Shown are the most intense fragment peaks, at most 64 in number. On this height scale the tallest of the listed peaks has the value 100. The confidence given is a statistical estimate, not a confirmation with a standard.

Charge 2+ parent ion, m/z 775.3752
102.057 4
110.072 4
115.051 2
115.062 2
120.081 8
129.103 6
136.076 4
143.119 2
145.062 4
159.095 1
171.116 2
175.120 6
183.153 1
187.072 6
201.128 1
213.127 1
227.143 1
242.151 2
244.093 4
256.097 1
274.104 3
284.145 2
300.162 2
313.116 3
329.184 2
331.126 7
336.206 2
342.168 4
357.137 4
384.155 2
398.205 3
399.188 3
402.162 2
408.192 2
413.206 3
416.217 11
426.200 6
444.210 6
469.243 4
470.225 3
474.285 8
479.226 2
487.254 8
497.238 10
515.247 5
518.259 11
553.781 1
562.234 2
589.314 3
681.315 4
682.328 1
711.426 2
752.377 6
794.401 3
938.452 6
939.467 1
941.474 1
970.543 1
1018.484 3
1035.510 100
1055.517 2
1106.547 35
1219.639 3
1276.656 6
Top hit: SGEGLAPWYDWLR
Probability: 0.90
Other candidates: none close
Molecular formula: C73H100N18O20 | Theoretical neutral mass: 1548.7361 Da | Error: -0.2 ppm | Cleavages seen: 10 of 12 | Protein match: Hydrogenase accessory protein HypB (hypB, Q729M1) | Position in protein: 198-210 | Measured neutral mass: 1548.736 Da
Explained peaks:
102.057 imm(E)
136.076 imm(Y)
145.062 b2
159.095 imm(W)
175.120 y1
187.072 internal GE
242.151 internal GLA
244.093 internal GEG
256.097 b3-H2O
274.104 b3
313.116 b4-H2O
331.126 b4
416.217 a5
426.200 b5-H2O
444.210 b5
474.285 y3
487.254 a6
497.238 b6-H2O
515.247 b6
518.259 y7^2
553.781 y8^2
562.234 internal PWYD
589.314 y4
752.377 y5
938.452 y6
1018.484 y7-NH3
1035.510 y7
1106.547 y8
1219.639 y9
1276.656 y10

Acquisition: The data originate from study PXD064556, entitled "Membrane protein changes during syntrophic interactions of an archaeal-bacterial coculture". Organisms in this study: Nitratidesulfovibrio vulgaris str. Hildenborough and Methanococcus maripaludis S2. Recorded for this sample: material: whole cells; medium: CCMA medium, anaerobic, 37 °C; time: stationary phase. Protein cleavage by trypsin. Recorded with HCD fragmentation (instrument: Orbitrap Exploris 480).